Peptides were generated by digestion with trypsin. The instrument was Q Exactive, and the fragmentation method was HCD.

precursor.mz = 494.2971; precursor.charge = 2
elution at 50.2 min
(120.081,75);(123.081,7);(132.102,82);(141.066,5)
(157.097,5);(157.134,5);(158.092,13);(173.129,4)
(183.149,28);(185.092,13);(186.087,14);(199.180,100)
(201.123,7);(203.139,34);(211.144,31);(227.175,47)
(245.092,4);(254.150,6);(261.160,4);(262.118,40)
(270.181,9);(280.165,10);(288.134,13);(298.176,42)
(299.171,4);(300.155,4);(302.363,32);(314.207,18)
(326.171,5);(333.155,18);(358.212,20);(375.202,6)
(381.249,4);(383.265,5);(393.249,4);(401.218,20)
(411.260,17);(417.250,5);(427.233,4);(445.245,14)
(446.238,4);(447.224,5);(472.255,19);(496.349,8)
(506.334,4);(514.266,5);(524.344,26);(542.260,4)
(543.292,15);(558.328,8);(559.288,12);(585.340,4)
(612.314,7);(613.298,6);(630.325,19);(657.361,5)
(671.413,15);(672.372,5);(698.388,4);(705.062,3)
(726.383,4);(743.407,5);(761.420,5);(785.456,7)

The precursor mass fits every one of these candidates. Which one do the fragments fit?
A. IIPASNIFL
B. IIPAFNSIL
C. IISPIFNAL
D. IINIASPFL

Option C. b and y ions that find a matching peak: 3 for A, 4 for B, 9 for C and 3 for D.

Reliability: 99%
Assignments: 120.081 is immonium F; 132.102 is y1; 157.097 is int. SP-CO; 158.092 is int. NA-CO; 173.129 is int. IS-CO; 183.149 is int. PI-CO; 185.092 is int. SP; 186.087 is int. NA; 199.180 is a2; 201.123 is int. IS; 203.139 is y2; 211.144 is int. PI; 227.175 is b2; 261.160 is int. IF; 262.118 is int. FN; 280.165 is int. ISP-H2O; 298.176 is int. ISP; 299.171 is y3-H2O; 300.155 is y3-NH3; 314.207 is b3; 333.155 is int. FNA; 358.212 is int. PIF; 375.202 is int. IFN; 383.265 is a4; 393.249 is b4-H2O; 411.260 is b4; 445.245 is int. SPIF; 446.238 is y4-H2O; 447.224 is y4-NH3; 472.255 is int. PIFN; 496.349 is a5; 506.334 is b5-H2O; 524.344 is b5; 543.292 is int. PIFNA; 657.361 is y6-NH3; 671.413 is b6; 743.407 is y7-H2O; 761.420 is y7; 785.456 is b7